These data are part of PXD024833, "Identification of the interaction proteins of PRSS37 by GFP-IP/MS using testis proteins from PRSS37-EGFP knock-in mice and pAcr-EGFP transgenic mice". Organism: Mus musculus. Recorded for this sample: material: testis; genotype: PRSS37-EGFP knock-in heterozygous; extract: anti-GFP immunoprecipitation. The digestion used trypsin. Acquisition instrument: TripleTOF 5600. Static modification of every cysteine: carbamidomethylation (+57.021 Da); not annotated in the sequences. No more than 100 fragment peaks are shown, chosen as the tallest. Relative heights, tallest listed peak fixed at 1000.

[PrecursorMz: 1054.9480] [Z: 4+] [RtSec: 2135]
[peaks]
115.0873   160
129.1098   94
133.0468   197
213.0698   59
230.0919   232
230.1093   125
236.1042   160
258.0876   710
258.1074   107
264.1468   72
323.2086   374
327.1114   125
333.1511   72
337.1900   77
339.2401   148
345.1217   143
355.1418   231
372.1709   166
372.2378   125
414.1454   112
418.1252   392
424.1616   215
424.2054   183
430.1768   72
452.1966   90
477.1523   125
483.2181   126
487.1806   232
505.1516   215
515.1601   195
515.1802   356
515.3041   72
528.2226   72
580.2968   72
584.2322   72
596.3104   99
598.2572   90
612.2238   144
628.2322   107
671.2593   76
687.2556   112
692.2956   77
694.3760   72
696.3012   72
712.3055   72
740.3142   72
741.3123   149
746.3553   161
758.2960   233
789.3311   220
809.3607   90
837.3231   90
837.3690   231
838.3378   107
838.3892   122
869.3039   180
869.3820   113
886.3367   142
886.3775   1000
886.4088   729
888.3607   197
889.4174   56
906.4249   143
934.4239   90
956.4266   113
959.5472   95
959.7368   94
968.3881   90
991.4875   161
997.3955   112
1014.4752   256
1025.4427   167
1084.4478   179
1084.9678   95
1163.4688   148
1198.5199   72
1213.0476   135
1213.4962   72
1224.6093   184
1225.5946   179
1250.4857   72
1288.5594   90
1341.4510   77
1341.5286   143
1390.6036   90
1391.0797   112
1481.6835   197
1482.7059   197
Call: SPCCPPKPCPCPPPCPCPCPATCPCPLKPPCCPQK
Confidence in the match: 0.90
Modified residues: only the fixed ones
Formula: C174H274N50O50S11
Precursor mass error: +6.3 ppm
Bonds covered: 11 of 34
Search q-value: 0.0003
From protein: Sperm mitochondrial-associated cysteine-rich protein (Smcp, P15265)
Position in protein: 44-78
Measured neutral mass: 4215.763 Da
Ion assignments: 323.21 is internal PPK | 327.11 is b3-H2O | 339.24 is internal PLK | 345.12 is b3 | 355.14 is internal CPP | 430.18 is internal CPAT | 452.20 is internal PCPP | 477.15 is a4 | 505.15 is b4 | 612.22 is internal PCCPP | 671.26 is b11 2+ | 687.26 is internal PCPATC | 692.30 is y5 | 740.31 is internal PCCPPK | 789.33 is y6 | 886.38 is y7 | 888.36 is b15-NH3 2+ | 1014.48 is y8 | 1084.45 is b9 | 1163.47 is b10-H2O | 1213.05 is y20 2+ | 1224.61 is y10 | 1341.53 is b11 | 1481.68 is y12